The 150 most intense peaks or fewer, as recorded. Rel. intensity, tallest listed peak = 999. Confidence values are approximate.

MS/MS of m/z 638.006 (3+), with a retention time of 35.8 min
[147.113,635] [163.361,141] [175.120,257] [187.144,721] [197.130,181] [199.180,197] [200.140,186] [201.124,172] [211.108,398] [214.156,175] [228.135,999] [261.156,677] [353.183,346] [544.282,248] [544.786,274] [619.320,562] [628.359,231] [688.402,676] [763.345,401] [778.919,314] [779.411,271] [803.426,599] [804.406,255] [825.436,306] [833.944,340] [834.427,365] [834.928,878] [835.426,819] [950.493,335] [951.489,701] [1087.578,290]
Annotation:
147.113	y1
200.140	a2
211.108	b2-NH3
228.135	b2
261.156	y2
544.282	y9^2
544.786	y9^2 isotope
688.402	y6
803.426	y7
834.427	y14-NH3^2
950.493	y8
ID: VQQLLQDHFN(deam)GKELNK - 0.99
PTMs: deamidation on N10; Theoretical neutral mass: 1910.9850 Da; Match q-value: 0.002; From protein: Heat shock cognate 70 kDa protein 2 (hspE-1, Q557E0); Observed mass: 1910.996 Da; Residues whose order the peaks leave open: V1-Q2, Q3-D7, G11-L14

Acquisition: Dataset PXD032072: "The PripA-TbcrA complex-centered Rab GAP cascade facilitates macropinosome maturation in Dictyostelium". The biological source of the sample is Dictyostelium discoideum. Proteolytic enzyme: trypsin. The fragmentation method was HCD, and the measurements were made on Q Exactive.